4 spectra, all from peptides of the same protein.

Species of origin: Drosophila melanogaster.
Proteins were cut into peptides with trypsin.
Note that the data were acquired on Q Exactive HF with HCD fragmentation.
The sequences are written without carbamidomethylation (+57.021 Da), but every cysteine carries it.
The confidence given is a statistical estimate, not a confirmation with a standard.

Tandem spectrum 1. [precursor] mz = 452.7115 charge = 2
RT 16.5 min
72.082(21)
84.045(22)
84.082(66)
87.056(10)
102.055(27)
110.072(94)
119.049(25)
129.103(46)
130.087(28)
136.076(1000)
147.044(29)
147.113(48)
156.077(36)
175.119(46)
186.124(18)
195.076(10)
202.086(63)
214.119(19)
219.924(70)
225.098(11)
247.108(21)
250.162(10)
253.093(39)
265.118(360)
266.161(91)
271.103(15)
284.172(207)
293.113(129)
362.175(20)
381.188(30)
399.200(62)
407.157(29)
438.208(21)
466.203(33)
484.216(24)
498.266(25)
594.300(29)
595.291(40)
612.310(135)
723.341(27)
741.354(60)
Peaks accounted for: 147.113 y1, 284.172 y2, 399.200 y3, 498.266 y4, 612.310 y5, 741.354 y6, 293.113 b2, 407.157 b3, 129.103 y1-H2O, 130.087 y1-NH3, 266.161 y2-H2O, 381.188 y3-H2O, 594.300 y5-H2O, 723.341 y6-H2O, 362.175 y6-H2O 2+, 265.118 a2, 186.124 internal-NV-CO, 214.119 internal-NV, 225.098 internal-DH-CO, 253.093 internal-DH, 466.203 internal-NVDH, 72.082 imm. V, 84.045 imm. E-H2O, 84.082 imm. K-NH3, 87.056 imm. N, 102.055 imm. E, 110.072 imm. H, 136.076 imm. Y
Proposed sequence: YENVDHK
Chance of being right: 0.99

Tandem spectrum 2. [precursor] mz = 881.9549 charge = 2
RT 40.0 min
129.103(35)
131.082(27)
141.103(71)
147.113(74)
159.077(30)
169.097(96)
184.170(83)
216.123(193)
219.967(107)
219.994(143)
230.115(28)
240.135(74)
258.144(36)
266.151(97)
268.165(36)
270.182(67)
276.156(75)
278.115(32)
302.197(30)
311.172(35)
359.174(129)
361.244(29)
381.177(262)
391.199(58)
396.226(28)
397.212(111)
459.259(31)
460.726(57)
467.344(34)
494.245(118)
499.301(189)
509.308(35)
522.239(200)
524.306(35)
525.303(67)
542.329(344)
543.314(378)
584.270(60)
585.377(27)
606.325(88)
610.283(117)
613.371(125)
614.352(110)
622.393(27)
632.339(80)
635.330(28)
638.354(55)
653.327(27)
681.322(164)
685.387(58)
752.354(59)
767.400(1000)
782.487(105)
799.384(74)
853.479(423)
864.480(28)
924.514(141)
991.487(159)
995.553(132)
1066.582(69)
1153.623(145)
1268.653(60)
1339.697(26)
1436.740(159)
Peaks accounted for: 147.113 y1, 276.156 y2, 543.314 y5, 614.352 y6, 685.387 y7, 853.479 y9, 924.514 y10, 995.553 y11, 1066.582 y12, 1153.623 y13, 1268.653 y14, 1339.697 y15, 1436.740 y16, 767.400 y17 2+, 159.077 b2, 230.115 b3, 610.283 b7, 129.103 y1-H2O, 258.144 y2-H2O, 525.303 y5-H2O, 131.082 a2, 141.103 internal-AP-CO, 169.097 internal-AP, 240.135 internal-AAP, 266.151 internal-APP, 268.165 internal-PAV, 311.172 internal-AAAP, 381.177 internal-PPAD, 397.212 internal-PAVE
Proposed sequence: SAAPPADSAAAPAAAPAVEK
Chance of being right: 0.99

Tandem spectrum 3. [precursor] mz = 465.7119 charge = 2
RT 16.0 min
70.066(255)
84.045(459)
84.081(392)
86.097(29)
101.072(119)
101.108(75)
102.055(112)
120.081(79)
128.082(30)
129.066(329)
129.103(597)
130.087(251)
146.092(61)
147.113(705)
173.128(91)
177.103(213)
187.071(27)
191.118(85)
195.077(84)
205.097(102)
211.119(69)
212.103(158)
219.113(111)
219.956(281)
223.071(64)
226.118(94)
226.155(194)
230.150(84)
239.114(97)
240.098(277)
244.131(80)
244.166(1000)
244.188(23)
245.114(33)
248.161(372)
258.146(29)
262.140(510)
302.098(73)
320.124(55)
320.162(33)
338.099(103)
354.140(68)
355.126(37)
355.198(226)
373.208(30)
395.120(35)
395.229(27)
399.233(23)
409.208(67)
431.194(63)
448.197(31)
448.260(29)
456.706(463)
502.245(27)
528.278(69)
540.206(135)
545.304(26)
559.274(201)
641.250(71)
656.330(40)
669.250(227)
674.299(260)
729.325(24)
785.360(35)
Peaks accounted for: 147.113 y1, 244.166 y2, 373.208 y3, 559.274 y5, 674.299 y6, 129.103 y1-H2O, 130.087 y1-NH3, 226.155 y2-H2O, 355.198 y3-H2O, 239.114 b2-H2O, 240.098 b2-NH3, 354.140 b3-H2O, 355.126 b3-NH3, 540.206 b5-H2O, 669.250 b6-H2O, 101.072 a1, 456.706 parent-H2O 2+, 187.071 internal-GE, 302.098 internal-DGE, 70.066 imm. P, 84.045 imm. E-H2O, 84.081 imm. K-NH3, 101.108 imm. K, 102.055 imm. E
Proposed sequence: QQDGEEPK
Chance of being right: 0.99

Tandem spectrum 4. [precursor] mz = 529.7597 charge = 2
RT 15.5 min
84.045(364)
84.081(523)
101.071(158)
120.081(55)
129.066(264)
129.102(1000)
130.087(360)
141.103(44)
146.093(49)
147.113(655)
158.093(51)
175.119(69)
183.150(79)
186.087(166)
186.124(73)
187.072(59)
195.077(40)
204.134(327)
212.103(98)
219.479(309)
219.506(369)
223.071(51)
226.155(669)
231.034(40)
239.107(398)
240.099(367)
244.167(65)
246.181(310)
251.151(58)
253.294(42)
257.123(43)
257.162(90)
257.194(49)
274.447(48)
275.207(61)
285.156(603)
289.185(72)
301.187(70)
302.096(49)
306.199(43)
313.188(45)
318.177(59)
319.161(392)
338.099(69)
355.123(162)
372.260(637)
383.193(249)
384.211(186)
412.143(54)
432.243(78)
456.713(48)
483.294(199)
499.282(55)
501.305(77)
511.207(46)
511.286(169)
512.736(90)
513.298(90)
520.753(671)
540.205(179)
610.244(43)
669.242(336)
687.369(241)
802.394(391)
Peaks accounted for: 147.113 y1, 275.207 y2, 372.260 y3, 501.305 y4, 251.151 y4 2+, 687.369 y6, 802.394 y7, 257.123 b2, 456.713 b8 2+, 129.102 y1-H2O, 130.087 y1-NH3, 483.294 y4-H2O, 240.099 b2-NH3, 355.123 b3-NH3, 412.143 b4-NH3, 540.205 b5-H2O, 669.242 b6-H2O, 101.071 a1, 520.753 parent-H2O 2+, 302.096 internal-DGE, 84.045 imm. E-H2O, 84.081 imm. K-NH3
Proposed sequence: QQDGEEPKK
Chance of being right: 0.99

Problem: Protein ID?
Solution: Failed axon connections (fax, Q95RI5).

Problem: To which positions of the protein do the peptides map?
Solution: SAAPPADSAAAPAAAPAVEK (28-47), QQDGEEPK (66-73), QQDGEEPKK (66-74), YENVDHK (138-144).

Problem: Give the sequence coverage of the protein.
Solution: That is 36 of 418 residues, so 9%.